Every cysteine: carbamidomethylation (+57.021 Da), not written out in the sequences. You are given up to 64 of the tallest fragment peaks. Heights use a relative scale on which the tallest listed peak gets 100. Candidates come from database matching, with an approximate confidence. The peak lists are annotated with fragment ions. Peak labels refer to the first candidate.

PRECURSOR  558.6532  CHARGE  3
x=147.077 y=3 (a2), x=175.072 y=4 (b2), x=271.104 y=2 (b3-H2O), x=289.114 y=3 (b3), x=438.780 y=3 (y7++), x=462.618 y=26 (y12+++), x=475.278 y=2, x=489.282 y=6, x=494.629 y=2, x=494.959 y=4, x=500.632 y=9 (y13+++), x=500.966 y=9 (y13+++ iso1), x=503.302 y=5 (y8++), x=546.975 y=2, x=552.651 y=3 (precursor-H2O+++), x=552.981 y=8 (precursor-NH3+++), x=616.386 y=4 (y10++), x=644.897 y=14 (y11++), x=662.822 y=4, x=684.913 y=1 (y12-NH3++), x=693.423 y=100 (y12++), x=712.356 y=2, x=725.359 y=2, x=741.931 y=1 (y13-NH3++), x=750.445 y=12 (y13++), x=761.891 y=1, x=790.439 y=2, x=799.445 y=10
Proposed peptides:
1. SSNPGLLELPRVHVR 90%
Modifications: none
Formula: C73H124N24O21
Cleavages seen: 6 of 14
Observed mass: 1672.938 Da

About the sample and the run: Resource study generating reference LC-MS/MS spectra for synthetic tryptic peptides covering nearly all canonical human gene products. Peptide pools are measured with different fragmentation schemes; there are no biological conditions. Sample conditions: run type: standard. The experiment used HCD for fragmentation. Source: synthetic peptides.